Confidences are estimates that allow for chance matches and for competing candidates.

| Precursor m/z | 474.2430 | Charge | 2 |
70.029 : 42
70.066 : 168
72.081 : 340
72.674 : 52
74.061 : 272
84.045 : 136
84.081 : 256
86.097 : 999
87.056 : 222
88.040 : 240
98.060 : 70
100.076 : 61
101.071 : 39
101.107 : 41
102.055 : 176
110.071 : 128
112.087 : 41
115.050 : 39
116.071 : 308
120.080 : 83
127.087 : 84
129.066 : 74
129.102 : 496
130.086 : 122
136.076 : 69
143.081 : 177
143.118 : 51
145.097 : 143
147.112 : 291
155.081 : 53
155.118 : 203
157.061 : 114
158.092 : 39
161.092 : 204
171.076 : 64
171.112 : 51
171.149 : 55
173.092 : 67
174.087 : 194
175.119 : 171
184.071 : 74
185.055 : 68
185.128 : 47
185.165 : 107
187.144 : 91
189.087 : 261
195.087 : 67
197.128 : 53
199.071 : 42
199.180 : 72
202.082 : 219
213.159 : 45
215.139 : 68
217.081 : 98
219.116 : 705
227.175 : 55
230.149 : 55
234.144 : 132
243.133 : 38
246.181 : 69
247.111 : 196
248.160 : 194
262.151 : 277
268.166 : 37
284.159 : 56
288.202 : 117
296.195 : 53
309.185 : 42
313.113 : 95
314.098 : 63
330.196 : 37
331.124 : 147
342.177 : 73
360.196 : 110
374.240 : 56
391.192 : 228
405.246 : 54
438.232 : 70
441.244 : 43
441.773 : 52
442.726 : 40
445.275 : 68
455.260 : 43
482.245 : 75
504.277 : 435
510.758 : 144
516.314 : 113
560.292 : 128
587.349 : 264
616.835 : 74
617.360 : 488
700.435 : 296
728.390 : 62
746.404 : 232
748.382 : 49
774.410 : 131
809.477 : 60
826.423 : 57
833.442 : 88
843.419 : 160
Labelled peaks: imm. L/I = 86.097 | y5 = 617.360 | y4 = 504.277 | y2 = 262.151 | y6 = 746.404 | y3 = 391.192 | a1 = 87.056 | b2 = 202.082 | a2 = 174.087 | imm. E = 102.055 | y1 = 175.119 | b3 = 331.124 | imm. E-H2O = 84.045 | b3-H2O = 313.113 | y7 = 833.442 | b2-H2O = 184.071 | b2-NH3 = 185.055 | b3-NH3 = 314.098 | y6-H2O = 728.390 | y5++ = 309.185 | imm. R-NH3 = 112.087 | y1-NH3 = 158.092
Candidate sequences:
1. NSELLESR [99%]
PTMs: none | Chemical formula: C38H66N12O16 | Calculated monoisotopic mass: 946.4720 Da | Intensity explained: 33% | Backbone bonds with an ion: 7 of 7 | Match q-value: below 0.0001 | Stretches of unproven order: none
Probable second peptide in the scan: M[Oxidation]VIAAAGAVK, charge 2, m/z 473.77; its peaks: y1 = 147.112 | y2 = 246.181 | b2 = 247.111 | b3 = 360.196 | y4 = 374.240 | y5 = 445.275 | y6 = 516.314 | y7 = 587.349 | y8 = 700.435

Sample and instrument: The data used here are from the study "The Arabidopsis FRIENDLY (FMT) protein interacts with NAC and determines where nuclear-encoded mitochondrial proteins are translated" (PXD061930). Source organism: Arabidopsis thaliana. Sample conditions: material: seedlings; time: 8 days growth, 6 h biotin labelling; medium: liquid medium; extract: streptavidin-purified biotinylated proteins, on-bead trypsin digest. The peptides result from digestion with trypsin. These spectra were measured on Q Exactive Plus.